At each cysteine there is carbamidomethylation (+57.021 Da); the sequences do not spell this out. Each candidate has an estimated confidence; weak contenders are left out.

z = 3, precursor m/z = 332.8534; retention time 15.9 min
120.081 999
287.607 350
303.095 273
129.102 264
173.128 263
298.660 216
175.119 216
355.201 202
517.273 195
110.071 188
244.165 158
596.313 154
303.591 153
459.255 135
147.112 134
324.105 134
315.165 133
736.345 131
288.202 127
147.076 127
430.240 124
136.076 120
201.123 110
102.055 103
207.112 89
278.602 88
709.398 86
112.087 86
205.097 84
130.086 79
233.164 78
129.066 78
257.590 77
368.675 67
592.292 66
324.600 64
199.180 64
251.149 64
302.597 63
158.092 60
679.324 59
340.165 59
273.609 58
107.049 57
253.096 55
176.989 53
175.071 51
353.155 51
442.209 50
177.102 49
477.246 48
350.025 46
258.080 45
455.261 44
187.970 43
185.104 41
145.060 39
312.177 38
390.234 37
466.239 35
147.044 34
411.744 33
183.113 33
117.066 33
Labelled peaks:
imm. H: 110.071
y_1-H2O: 129.102
y_1-NH3: 130.086
a_2: 147.076
y_1: 147.112
b_2: 175.071
y_2: 244.165
y_5 2+: 298.660
internal HSQ: 353.155
y_6 2+: 355.201
y_7 2+: 411.744
y_8 2+: 455.261
y_4: 459.255
internal LHSQ: 466.239
y_5: 596.313
y_6: 709.398
Suggested sequence: SSILHSQPK, probability 65%; or SSLLHSQPK, probability 35%
The I/L forms fit the peaks equally well.
Observed mass: 995.538 Da

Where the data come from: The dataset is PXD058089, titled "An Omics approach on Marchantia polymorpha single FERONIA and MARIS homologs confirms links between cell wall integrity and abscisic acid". Biological source: Marchantia polymorpha. Thalli with rhizoids ground, urea/DTT extraction, chloroform-methanol precipitation, trypsin digest; pooled library SCX StageTip fractionation; EASY-nLC 1200 C18 nanoLC, Q Exactive Plus, data-dependent Top15 HCD. Peptides were generated by digestion with trypsin. Run on Q Exactive Plus, fragmented with HCD.